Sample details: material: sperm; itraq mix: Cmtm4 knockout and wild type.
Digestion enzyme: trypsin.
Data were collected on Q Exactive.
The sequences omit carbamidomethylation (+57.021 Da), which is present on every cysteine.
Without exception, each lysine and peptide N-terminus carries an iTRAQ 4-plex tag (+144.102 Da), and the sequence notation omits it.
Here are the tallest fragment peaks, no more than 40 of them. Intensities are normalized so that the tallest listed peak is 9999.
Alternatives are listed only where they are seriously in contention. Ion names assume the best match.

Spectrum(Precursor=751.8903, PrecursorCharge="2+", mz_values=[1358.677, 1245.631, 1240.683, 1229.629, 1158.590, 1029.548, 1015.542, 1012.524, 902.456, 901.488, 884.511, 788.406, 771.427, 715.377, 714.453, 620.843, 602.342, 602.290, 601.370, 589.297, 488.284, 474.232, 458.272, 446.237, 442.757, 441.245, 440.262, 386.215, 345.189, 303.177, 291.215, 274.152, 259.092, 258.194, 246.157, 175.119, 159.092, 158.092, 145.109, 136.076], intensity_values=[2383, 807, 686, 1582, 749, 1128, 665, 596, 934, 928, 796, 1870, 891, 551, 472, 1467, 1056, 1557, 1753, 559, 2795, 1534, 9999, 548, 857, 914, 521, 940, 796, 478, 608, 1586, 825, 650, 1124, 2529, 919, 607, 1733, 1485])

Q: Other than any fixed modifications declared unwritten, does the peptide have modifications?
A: The answer is no.

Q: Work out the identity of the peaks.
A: 175.12 (y1 +R); 303.18 (y3 +AG); 602.34 (y5 +LW); 788.41 (y7 +GE); 901.49 (y8 +L); 1029.55 (y9 +Q); 1158.59 (y10 +E); 1229.63 (y11 +A); 274.15 (b1 +E); 345.19 (b2 +A); 474.23 (b3 +E); 602.29 (b4 +Q); 715.38 (b5 +L); 158.09 (y1-NH3); 1012.52 (y9-NH3); 246.16 (a1); 446.24 (a3); 159.09 (W immonium); 145.11 (intact tag)

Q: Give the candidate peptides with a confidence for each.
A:
- EAEQLGELWAGR (0.99)

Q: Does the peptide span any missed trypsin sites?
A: None were missed.

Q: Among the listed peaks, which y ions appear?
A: y1, y3, y5, y7, y8, y9, y10 and y11.